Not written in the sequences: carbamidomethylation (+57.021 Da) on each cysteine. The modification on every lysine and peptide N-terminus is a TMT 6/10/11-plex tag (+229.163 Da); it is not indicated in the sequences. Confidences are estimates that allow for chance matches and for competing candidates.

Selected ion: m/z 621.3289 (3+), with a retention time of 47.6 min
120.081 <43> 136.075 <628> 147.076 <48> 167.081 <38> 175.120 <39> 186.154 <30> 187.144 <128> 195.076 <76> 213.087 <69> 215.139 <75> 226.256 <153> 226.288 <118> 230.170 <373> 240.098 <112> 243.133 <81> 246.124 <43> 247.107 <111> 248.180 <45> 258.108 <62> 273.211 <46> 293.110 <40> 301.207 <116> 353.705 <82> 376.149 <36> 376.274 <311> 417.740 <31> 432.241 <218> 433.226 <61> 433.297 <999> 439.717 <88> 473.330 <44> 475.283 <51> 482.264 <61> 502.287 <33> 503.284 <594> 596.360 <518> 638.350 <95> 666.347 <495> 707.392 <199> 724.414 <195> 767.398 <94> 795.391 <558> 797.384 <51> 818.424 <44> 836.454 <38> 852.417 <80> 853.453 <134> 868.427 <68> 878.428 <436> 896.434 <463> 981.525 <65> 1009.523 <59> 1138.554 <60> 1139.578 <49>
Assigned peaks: y1 376.274 | y2 433.297 | y3 596.360 | y4 724.414 | y5 853.453 | b1 301.207 | b2 432.241 | b3 503.284 | b4 666.347 | b5 795.391 | b6 896.434 | b7 1009.523 | b8 1138.554 | y4-NH3 707.392 | b6-H2O 878.428 | a1 273.211 | a3 475.283 | a4 638.350 | a5 767.398 | a7 981.525 | internal TL-CO 187.144 | internal TL 215.139 | internal EQ-H2O 240.098 | internal LE 243.133 | internal EQ 258.108 | Imm-Y 136.075 | cleaved tag 230.170
Top hit: AMAYETLEQYGK
Certainty: 99%
Other candidates: nothing close
Mods: only the fixed ones
Chemical formula: C78[13C]8H134N16[15N]2O25S
Mass error: -2.6 ppm
Source protein: Sperm-associated antigen 1 (SPAG1, Q07617)
Residues: 528-539
Observed mass: 1860.965 Da

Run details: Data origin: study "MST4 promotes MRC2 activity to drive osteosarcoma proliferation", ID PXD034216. The sample comes from Homo sapiens. Experimental condition: strain: SaOS-2; material: osteosarcoma cells; tmt mix: MST4 overexpression and empty vector control, three replicates each. Cleavage enzyme: trypsin. Spectra were acquired by HCD fragmentation; the instrument was Orbitrap Fusion.